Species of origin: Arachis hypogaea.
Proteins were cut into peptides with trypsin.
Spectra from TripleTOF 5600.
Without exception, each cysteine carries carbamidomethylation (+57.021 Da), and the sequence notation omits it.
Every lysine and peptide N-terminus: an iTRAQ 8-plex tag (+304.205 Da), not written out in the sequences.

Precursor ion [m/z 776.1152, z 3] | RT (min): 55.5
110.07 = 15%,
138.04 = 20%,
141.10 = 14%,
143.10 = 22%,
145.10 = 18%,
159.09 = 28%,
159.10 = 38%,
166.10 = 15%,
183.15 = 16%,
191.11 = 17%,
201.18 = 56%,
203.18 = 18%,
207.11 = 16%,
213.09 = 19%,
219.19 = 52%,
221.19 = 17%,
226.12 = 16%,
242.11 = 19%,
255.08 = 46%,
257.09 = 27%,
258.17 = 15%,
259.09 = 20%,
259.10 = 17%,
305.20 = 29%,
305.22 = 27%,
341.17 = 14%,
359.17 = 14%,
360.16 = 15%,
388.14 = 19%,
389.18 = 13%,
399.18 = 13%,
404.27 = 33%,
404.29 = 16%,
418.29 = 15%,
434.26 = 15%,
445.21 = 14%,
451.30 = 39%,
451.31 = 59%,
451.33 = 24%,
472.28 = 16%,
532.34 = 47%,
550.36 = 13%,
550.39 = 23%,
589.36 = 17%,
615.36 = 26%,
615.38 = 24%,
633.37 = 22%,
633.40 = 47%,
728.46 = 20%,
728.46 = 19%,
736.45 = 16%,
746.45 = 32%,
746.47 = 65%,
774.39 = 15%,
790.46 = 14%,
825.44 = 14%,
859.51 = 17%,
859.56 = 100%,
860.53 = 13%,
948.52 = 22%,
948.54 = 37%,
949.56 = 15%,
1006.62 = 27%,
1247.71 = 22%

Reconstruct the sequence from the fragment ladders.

The precursor is at m/z 776.1152, its charge is 3+, and its neutral mass is 2325.324 Da.

The y series goes from the C-terminus, and its starting value is water plus a proton (19.018):
y1 451.31: +432.29 = K(+304.21)
y2 550.39: +99.08 = V
y3 736.45: +186.06 = W
y5 948.54: +212.09 = possibly D + P (order not shown)
Delta (MH+ - last y): 1377.79 = an unread stretch

Stepping through the b ions from the N-terminus, beginning from a proton (1.007):
b1 404.29: +403.28 = V with the terminal +304.21
b2 532.34: +128.05 = Q
b3 633.40: +101.06 = T
b4 746.47: +113.07 = L/I
b5 859.56: +113.09 = L/I
b6 1006.62: +147.06 = F

Joining the ladders at b 1006.62 and y 948.54: 372.18 = a gap consistent with W + W

Result: VQTLLF{372.18}{212.09}WVK, incomplete where a mass is shown. Each L may be isoleucine.

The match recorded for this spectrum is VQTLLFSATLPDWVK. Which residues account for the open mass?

372.18: SATL, 372.201 by calculation
212.09: PD, 212.080 by calculation
Peptide mass: 2325.356 Da (calculated).

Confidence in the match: 99%
Labelled peaks: 859.56 [b5], 746.47 [b4], 451.31 [y1], 633.40 [b3], 532.34 [b2], 948.54 [y5], 159.09 [Imm-W], 1006.62 [b6], 615.38 [b3-H2O], 550.39 [y2], 728.46 [b4-H2O], 404.29 [b1], 736.45 [y3]